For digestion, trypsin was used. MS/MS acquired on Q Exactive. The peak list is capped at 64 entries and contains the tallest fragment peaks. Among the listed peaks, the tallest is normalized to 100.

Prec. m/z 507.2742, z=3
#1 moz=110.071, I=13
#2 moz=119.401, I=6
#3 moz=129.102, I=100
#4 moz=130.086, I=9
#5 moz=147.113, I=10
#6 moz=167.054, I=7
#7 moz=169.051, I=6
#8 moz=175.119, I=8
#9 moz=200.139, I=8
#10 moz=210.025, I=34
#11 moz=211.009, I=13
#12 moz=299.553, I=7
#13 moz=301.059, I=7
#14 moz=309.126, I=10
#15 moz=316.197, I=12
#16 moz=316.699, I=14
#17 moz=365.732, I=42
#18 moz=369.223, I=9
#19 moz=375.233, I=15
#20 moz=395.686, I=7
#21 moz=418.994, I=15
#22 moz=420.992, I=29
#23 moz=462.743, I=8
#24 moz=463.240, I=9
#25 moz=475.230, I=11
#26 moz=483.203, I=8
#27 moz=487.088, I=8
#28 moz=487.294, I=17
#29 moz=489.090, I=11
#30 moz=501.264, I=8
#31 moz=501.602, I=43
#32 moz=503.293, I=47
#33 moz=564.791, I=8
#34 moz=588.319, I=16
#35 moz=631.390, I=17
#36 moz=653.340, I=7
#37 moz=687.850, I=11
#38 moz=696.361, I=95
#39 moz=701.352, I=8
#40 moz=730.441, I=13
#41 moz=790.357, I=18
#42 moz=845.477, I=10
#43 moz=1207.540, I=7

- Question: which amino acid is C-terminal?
  Arginine, symbol R.

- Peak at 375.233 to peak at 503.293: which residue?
  The match is glutamine (Q): gap 128.060, residue mass 128.059.

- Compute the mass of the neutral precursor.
  Using (m/z − 1.00728) × 3, the mass is 1518.801 Da.

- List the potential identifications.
  KSESDKDVKQVTR
Match probability: 0.99

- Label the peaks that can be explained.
  696.361  y12^2
503.293  y4
501.602  p-NH3^3
365.732  y6^2
790.357  b7
631.390  y5
487.294  y8^2
588.319  y10^2
375.233  y3
316.197  y5^2
687.850  y12-NH3^2
845.477  y7
175.119  y1
501.264  p-H2O^3
395.686  b7^2

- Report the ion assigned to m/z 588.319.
  The peak at m/z 588.319 comes from y10^2, that is, the last 10 residues (SDKDVKQVTR), charge 2+.

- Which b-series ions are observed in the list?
  b7.